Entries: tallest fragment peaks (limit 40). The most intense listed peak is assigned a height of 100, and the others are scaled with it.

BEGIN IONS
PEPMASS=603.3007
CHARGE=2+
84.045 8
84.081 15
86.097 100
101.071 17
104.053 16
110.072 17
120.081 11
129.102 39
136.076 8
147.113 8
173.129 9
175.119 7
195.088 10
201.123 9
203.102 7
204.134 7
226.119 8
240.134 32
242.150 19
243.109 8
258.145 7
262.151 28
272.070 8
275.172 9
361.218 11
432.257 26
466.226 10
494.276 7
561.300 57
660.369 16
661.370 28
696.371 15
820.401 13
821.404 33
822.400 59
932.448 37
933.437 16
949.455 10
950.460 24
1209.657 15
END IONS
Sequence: GSLQC[Carbamidomethyl]VEAVSR
Probability: 99%
Close rivals: nothing close
Mods: carbamidomethylation on C5; Formula: C48H84N16O18S; Mass error: -0.1 ppm; Explained intensity: 41%; Bonds covered: 8 of 10; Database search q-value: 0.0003; Taxon: Nematostella vectensis; Stretches of unproven order: G1-L3
Peak assignments:
84.05  E-H2O immonium
86.10  L/I immonium
101.07  Q immonium
175.12  y1
240.13  b3-H2O
258.15  b3
262.15  y2
361.22  y3
432.26  y4
561.30  y5
660.37  y6
820.40  y7

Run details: Biological source: Nematostella vectensis. Proteolysis: trypsin. Which instrument? Q Exactive. Note that fragments of known charge are reported as if singly charged.